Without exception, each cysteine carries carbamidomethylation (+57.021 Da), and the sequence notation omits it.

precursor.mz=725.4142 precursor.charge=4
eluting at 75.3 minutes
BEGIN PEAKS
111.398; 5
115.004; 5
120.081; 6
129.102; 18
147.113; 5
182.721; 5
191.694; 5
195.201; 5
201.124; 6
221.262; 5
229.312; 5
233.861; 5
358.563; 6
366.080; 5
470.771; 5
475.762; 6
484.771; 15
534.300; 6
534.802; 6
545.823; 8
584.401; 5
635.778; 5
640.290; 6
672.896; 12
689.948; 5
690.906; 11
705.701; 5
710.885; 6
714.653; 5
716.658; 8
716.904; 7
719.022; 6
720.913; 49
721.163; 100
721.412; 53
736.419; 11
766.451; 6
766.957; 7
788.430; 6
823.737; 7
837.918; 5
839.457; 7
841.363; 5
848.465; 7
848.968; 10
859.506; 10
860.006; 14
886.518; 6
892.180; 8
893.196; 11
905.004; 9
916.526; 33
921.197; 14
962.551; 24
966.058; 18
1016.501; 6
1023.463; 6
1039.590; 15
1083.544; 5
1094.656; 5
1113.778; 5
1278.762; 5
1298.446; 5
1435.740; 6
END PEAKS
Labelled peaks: Imm-F = 120.081, y1-H2O = 129.102, y1 = 147.113, internal-TV = 201.124, b8-H2O 2+ = 475.762, b8 2+ = 484.771, b9 2+ = 534.300, b9 2+ M+1 = 534.802, y10 2+ = 545.823, prec-H2O 4+ = 720.913, prec-NH3 4+ = 721.163, prec-NH3 4+ M+1 = 721.412, y14 2+ = 766.451, y14 2+ M+1 = 766.957, b15-H2O 2+ = 839.457, b15 2+ = 848.465, b15 2+ M+1 = 848.968, y16 2+ = 859.506, y16 2+ M+1 = 860.006, y24 3+ = 892.180, b16 2+ = 905.004, y17 2+ = 916.526, y25 3+ = 921.197, y9 = 962.551, y18 2+ = 966.058, y19 2+ = 1039.590, y20-H2O 2+ = 1094.656
Candidate sequences: {"HSQIINKFVNSVINTLKSTVSSLLQK": "90%"}
Mods: none | Formula: C129H220N36O39 | Monoisotopic mass: 2897.6338 Da | Bond coverage: 11 of 25 | Measured neutral mass: 2897.628 Da

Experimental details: Species of origin: Homo sapiens. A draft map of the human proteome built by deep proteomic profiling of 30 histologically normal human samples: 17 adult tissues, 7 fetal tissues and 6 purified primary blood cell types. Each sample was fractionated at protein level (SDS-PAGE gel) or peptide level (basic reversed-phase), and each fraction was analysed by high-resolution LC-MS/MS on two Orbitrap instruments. Recorded for this sample: clinical group: histologically normal; time: adult; material: retina; extract: SDS-PAGE gel protein fractionation; method: gel fractionation, LTQ Orbitrap Velos; fraction: 26. Proteolysis was carried out with trypsin. Fragmentation: HCD.